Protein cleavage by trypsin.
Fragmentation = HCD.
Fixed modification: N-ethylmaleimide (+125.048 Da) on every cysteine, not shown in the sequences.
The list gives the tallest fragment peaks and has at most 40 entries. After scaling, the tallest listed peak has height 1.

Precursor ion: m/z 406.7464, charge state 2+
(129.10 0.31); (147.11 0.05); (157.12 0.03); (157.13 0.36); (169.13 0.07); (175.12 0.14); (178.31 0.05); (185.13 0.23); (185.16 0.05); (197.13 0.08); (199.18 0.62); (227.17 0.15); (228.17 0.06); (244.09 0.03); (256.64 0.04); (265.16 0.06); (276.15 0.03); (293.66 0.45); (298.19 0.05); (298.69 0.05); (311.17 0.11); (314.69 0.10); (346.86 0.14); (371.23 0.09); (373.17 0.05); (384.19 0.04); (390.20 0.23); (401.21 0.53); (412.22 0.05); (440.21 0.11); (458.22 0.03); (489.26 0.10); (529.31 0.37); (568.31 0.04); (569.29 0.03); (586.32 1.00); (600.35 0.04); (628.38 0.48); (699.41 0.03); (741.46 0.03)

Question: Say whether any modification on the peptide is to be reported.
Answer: No modification to report.

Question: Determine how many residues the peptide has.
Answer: 7 residues long.

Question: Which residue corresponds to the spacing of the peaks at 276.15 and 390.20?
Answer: For a gap of 114.05, the match is asparagine (N), with residue mass 114.04.

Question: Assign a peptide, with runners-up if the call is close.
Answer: ILPVNEK (prob. 99%)

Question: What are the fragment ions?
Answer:
586.32: y5
199.18: a2
293.66: y5^2
129.10: y1-H2O
390.20: y3
227.17: b2
440.21: int PVNE
311.17: int PVN
489.26: y4
197.13: int PV
169.13: int PV-CO
147.11: y1
373.17: y3-NH3
568.31: y5-H2O
244.09: int NE
276.15: y2
569.29: y5-NH3

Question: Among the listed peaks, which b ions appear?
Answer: b2.

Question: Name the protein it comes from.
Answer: Ubiquitin carboxyl-terminal hydrolase (RHTO0S_19e00188g, A0A061BF51, Rhodotorula toruloides), residues 345 to 351; number of other genes with the same peptide: 2.